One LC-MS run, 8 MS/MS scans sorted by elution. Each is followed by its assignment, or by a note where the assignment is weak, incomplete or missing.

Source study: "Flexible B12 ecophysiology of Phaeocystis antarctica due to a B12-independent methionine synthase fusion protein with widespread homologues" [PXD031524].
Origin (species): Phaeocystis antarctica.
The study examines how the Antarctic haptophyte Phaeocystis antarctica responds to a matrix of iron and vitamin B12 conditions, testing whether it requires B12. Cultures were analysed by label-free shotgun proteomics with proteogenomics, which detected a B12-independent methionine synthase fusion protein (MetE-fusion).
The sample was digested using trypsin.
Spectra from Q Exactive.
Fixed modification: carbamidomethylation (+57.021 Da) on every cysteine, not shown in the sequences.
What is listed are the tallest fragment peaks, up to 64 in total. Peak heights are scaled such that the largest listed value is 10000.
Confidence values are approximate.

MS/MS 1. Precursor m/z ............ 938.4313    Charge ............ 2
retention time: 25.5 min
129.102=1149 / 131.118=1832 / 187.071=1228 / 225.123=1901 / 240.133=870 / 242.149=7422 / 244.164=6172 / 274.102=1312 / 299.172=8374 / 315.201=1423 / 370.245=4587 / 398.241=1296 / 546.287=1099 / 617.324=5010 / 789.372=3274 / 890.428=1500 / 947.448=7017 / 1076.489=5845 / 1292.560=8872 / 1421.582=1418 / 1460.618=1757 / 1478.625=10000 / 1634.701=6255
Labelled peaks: -
Rank 1: unassigned

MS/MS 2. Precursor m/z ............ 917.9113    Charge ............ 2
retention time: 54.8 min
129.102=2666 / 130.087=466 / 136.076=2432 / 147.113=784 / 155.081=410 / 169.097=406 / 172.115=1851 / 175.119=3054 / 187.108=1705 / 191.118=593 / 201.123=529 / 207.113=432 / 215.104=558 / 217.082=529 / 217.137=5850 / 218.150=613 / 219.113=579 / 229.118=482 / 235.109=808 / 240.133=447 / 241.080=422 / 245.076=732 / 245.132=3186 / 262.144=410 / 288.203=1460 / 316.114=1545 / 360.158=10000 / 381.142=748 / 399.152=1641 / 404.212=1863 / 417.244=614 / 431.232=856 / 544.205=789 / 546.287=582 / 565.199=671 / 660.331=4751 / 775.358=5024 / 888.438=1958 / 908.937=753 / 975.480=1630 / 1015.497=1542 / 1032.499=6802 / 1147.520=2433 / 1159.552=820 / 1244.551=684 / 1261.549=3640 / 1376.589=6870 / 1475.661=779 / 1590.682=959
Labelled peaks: -
Rank 1: unidentified

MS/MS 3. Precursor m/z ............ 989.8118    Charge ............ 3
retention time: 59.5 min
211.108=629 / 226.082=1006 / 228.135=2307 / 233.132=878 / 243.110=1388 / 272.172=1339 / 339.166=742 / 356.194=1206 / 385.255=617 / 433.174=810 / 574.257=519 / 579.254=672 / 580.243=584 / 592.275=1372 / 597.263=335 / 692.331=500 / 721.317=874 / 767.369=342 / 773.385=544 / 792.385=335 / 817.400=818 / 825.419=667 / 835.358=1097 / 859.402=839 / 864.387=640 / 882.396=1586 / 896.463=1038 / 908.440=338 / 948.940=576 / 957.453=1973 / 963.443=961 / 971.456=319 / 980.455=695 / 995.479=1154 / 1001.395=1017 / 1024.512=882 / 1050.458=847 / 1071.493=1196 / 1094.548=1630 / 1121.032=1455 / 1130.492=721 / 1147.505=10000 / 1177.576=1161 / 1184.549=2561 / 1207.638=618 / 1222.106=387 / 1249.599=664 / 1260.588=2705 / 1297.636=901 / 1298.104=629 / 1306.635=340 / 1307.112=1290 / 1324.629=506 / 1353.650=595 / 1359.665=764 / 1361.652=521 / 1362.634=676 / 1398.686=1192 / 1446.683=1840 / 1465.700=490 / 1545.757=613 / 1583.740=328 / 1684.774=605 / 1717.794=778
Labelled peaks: -
Rank 1: unknown

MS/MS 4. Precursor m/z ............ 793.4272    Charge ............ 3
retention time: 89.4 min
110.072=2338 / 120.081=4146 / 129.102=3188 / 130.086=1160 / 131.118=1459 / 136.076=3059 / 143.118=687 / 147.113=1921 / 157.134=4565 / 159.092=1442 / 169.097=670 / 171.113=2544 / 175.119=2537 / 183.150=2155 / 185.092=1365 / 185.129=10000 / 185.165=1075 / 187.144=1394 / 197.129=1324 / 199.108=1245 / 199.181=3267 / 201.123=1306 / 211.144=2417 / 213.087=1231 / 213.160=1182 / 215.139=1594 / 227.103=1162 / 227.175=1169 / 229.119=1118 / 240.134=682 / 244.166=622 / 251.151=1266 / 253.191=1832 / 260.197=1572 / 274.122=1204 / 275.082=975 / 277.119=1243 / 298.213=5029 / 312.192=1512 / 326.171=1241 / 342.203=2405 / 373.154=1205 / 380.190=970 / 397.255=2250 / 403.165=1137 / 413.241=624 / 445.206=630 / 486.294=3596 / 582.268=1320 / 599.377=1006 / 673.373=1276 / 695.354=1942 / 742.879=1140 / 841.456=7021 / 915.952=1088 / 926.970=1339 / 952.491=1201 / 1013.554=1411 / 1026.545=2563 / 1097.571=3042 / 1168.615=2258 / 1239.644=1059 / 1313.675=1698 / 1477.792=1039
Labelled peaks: -
Rank 1: none found

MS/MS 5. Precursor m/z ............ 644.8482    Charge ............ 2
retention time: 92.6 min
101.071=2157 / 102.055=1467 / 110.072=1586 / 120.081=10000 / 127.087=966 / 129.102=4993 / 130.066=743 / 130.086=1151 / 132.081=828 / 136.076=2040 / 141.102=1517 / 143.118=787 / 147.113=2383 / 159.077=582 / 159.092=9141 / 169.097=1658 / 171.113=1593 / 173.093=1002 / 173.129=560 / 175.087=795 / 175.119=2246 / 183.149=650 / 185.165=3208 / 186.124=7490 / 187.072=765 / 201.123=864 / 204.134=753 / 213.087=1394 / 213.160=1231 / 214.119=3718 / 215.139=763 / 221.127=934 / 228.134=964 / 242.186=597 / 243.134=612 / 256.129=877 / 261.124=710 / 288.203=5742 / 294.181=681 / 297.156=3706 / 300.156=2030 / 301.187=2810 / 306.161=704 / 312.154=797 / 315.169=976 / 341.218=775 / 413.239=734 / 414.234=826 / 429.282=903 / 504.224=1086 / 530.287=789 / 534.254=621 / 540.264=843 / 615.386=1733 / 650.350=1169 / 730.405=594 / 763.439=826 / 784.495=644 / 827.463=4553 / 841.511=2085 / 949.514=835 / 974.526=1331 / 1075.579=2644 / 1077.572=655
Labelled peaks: -
Rank 1: none found
Several fragments fit a peptide of similar m/z: IVQWLVQEFK [z=2] - y1 147.113, b2 213.160, y2 294.181, b3 341.218, y5 650.350, y6 763.439, y7 949.514, y8 1077.572

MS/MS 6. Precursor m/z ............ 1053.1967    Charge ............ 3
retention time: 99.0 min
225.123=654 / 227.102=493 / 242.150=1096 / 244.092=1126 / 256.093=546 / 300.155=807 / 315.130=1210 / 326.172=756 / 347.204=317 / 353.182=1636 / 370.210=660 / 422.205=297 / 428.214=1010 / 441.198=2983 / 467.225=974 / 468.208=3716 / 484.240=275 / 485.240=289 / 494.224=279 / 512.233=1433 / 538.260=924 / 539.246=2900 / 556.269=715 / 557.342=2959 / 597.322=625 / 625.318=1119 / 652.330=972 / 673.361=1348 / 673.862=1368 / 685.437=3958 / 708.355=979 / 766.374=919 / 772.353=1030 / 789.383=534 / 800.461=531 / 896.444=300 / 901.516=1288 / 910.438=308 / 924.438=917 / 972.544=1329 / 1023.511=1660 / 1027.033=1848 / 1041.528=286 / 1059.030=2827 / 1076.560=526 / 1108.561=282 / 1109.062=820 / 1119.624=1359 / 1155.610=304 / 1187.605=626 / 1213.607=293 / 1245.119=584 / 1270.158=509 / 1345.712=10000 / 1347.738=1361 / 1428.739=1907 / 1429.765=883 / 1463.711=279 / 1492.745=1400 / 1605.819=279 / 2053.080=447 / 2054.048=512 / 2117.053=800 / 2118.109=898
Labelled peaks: -
Rank 1: unassigned

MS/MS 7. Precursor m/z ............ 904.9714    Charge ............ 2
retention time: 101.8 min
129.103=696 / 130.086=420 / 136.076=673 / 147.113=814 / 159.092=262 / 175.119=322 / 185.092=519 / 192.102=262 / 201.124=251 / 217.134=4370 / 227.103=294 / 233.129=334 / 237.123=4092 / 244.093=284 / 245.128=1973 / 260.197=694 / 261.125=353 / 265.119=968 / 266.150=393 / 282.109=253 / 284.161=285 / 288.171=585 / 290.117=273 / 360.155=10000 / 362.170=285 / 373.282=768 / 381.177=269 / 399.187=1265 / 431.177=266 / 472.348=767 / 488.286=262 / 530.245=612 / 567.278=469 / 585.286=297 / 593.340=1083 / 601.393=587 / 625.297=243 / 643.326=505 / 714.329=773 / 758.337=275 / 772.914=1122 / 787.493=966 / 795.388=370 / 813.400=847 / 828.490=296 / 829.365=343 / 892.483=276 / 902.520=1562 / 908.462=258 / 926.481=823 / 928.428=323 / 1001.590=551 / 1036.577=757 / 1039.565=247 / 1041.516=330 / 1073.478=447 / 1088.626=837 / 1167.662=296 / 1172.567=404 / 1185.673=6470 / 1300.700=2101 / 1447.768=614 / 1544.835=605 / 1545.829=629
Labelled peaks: -
Rank 1: none found

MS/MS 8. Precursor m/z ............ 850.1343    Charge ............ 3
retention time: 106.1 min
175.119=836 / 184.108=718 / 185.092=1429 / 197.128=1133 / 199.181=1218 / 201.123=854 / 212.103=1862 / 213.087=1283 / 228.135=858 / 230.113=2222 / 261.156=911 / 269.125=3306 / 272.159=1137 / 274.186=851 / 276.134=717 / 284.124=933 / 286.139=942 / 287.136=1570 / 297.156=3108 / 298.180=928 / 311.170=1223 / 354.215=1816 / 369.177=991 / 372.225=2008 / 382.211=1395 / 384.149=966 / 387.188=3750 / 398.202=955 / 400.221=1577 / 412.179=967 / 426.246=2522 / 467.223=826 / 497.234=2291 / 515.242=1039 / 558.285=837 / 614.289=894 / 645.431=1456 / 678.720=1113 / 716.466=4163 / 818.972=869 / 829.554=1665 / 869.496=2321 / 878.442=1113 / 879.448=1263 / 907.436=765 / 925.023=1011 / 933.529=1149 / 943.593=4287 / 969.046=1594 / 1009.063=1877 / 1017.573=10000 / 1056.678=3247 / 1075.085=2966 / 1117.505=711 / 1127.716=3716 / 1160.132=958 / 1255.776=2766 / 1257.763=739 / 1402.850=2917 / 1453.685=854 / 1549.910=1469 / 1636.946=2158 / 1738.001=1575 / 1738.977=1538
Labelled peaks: -
Rank 1: unidentified